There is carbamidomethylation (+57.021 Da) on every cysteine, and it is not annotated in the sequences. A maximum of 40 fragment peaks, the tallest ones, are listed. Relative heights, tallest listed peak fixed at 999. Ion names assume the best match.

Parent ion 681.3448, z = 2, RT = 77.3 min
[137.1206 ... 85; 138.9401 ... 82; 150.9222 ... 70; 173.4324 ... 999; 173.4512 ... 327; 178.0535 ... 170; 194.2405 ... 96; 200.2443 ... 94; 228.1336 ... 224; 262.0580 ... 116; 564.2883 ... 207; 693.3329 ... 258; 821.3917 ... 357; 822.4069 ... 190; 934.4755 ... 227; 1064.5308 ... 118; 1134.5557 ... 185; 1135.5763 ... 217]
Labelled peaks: 228.1336 b2+, 564.2883 y4+, 693.3329 y5+, 821.3917 y6+, 934.4755 y7+, 1134.5557 y9+
Candidate sequences:
1) INAELQEFQNR [very high]
Elemental formula: C58H92N18O20
Matched intensity: 36%
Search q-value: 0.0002
Taxon: Mus musculus
Observed mass: 1360.675 Da
Order taken from the database: I1-N2, A3-E4, F8-R11

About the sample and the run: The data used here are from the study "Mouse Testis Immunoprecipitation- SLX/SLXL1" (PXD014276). Sample origin: Mus musculus. Immunoprecipitation of SLX/SLXL1 from mouse testis lysate followed by mass spectrometry. Testes from wild type, Slx knockout, Slxl1 knockout and double knockout males were compared to identify interacting proteins. The sample: material: testis lysate; treatment: SLX/SLXL1 antibody immunoprecipitation. Digestion protease: trypsin. Which fragmentation method? HCD.